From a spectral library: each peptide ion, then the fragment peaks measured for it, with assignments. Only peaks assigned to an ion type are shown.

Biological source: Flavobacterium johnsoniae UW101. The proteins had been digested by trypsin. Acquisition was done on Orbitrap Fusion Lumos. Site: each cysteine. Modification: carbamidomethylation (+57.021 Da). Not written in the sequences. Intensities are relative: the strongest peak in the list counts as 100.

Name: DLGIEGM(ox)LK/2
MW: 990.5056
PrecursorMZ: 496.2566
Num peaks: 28
102.054 1 imm E
129.101 3 y1-H2O
130.085 1 y1-NH3
143.117 8 int. LG-CO
147.112 2 y1
171.112 3 int. LG
201.122 100 a2
205.063 1 int. GM(ox)
211.107 1 b2-H2O
229.117 19 b2
242.185 1 y2-H2O
260.196 5 y2
286.138 19 b3
316.095 3 int. EGM(ox)-H2O
334.105 4 int. EGM(ox)
343.232 1 y3-CH4SO
400.254 8 y4-CH4SO
407.230 2 y3
447.188 1 int. IEGM(ox)
464.251 11 y4
529.295 15 y5-CH4SO
575.283 5 y5-H2O
593.293 26 y5
642.379 4 y6-CH4SO
699.399 40 y7-CH4SO
706.376 6 y6
745.386 1 y7-H2O
763.397 40 y7
Chance of being right: 0.99

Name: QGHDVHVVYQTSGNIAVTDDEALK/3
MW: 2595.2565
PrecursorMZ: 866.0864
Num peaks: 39
189.086 11 int. TS
217.081 11 int. TD
237.133 11 int. VH
245.076 10 int. DE
260.196 16 y2
292.127 20 int. YQ
316.112 10 int. DEA
328.646 10 b6-H2O++
331.233 25 y3
332.106 12 int. TDD
337.653 30 b6++
387.186 33 b7++
420.161 20 b4-H2O
421.145 27 b4-NH3
427.716 16 b8-H2O++
436.720 16 b8++
460.275 25 y4
461.150 12 int. TDDE
518.253 13 b9++
519.228 20 b5-H2O
520.213 25 b5-NH3
656.287 17 b6-H2O
657.273 56 b6-NH3
674.298 35 b6
753.342 13 b14-NH3++
755.353 22 b7-H2O
756.339 35 b7-NH3
773.366 45 b7
791.373 53 y7
854.420 25 b8-H2O
855.407 34 b8-NH3
872.431 39 b8
890.440 52 y8
961.477 100 y9
1018.469 20 b9-NH3
1030.516 11 y19++
1035.495 21 b9
1074.551 12 y10
1332.658 20 y13
Chance of being right: 0.99